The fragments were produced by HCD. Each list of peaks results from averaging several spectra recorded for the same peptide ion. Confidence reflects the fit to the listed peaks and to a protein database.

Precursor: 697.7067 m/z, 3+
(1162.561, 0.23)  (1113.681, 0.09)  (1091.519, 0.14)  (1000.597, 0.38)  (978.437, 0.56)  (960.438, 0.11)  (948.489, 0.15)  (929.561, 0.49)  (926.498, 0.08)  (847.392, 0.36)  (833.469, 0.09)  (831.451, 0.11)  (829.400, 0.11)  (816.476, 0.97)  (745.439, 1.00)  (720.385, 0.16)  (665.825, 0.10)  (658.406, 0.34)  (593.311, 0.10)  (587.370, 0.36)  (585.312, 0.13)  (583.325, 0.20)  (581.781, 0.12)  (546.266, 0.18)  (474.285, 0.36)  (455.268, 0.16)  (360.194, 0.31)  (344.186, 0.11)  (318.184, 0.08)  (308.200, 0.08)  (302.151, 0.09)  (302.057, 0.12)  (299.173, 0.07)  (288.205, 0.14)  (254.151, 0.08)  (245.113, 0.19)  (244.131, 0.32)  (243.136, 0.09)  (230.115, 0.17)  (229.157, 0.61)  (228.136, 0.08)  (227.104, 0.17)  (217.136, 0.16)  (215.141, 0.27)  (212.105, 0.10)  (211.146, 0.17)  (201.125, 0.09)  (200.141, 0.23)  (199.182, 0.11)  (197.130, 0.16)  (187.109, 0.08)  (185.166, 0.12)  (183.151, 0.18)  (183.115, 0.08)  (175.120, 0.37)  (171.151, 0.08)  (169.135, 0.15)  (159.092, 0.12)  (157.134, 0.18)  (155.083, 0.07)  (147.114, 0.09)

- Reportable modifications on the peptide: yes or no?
  None to report.

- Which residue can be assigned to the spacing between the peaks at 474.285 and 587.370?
  Delta = 113.085; match: leucine or isoleucine (L/I) (residue mass 113.084).

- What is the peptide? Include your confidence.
  IGFAGDSAGAMLALASALWLR, secure

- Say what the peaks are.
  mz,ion
159.09,imm W
175.12,y1
212.11,int. ASA-H2O
230.12,int. ASA
288.21,y2
318.18,b3
474.29,y3
587.37,y4
658.41,y5
745.44,y6
816.48,y7
847.39,b10
929.56,y8
960.44,b11-H2O
978.44,b11
1000.60,y9
1091.52,b12
1113.68,y10
1162.56,b13

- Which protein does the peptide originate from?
  Acetyl esterase (aes, P23872), residues 159 to 179.

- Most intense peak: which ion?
  m/z 745.439 is identified as y6, representing the last 6 residues (SALWLR), charge 1+.

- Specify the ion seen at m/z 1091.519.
  m/z 1091.519 is assigned as b12, that is, the first 12 residues (IGFAGDSAGAML), charge 1+.